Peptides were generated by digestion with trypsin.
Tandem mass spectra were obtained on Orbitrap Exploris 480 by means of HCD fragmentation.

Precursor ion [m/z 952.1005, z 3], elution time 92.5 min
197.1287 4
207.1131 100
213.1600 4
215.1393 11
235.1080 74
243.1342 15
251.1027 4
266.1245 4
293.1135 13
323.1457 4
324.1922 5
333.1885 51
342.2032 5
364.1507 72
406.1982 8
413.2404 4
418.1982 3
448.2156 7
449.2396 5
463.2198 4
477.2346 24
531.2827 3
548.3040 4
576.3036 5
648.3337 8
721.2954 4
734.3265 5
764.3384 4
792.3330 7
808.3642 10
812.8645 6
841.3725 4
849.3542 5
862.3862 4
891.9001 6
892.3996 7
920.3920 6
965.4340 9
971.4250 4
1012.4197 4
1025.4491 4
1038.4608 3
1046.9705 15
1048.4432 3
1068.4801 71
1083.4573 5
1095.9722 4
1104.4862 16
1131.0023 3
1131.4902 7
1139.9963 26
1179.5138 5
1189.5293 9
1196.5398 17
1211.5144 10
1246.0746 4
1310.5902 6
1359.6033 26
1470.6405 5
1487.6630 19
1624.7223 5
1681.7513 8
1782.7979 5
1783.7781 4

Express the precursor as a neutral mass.
Result 2853.280 Da; calc: (m/z − 1.00728) × 3.

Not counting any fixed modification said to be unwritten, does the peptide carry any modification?
Yes, this peptide carries deamidation on N7 and carbamidomethylation on C18.

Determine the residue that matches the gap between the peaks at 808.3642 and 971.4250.
The separation is 163.0608, consistent with tyrosine (Y) at residue mass 163.0633.

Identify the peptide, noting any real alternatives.
AYELVAN(+0.98)YFTGHQYQPYC(+57.02)SIDGTR (confidence 99%)

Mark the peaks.
m/z 333.1885: y3
m/z 448.2156: y4
m/z 648.3337: y6
m/z 808.3642: y7
m/z 971.4250: y8
m/z 1068.4801: y9
m/z 1196.5398: y10
m/z 1359.6033: y11
m/z 1487.6630: y12
m/z 1624.7223: y13
m/z 812.8645: y13^2
m/z 1681.7513: y14
m/z 841.3725: y14^2
m/z 1782.7979: y15
m/z 891.9001: y15^2
m/z 965.4340: y16^2
m/z 1046.9705: y17^2
m/z 1104.4862: y18^2
m/z 1139.9963: y19^2
m/z 1189.5293: y20^2
m/z 1246.0746: y21^2
m/z 1310.5902: y22^2
m/z 235.1080: b2
m/z 364.1507: b3
m/z 477.2346: b4
m/z 576.3036: b5
m/z 1179.5138: y10-NH3
m/z 1470.6405: y12-NH3
m/z 1038.4608: y17-NH3^2
m/z 1095.9722: y18-NH3^2
m/z 1131.0023: y19-H2O^2
m/z 1131.4902: y19-NH3^2
m/z 207.1131: a2
m/z 449.2396: a4
m/z 213.1600: internal-LV
m/z 215.1393: internal-EL-CO
m/z 243.1342: internal-EL
m/z 266.1245: internal-HQ
m/z 293.1135: internal-YE
m/z 323.1457: internal-GHQ
m/z 324.1922: internal-ELV-H2O
m/z 342.2032: internal-ELV
m/z 406.1982: internal-YEL
m/z 413.2404: internal-ELVA
m/z 892.3996: y15^2 isotope

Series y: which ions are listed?
y3, y4, y6, y7, y8, y9, y10, y11, y12, y13, y14, y15, y16, y17, y18, y19, y20, y21 and y22.

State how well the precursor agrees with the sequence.
Calculation gives m/z 952.0974, hence an error of +3.2 ppm.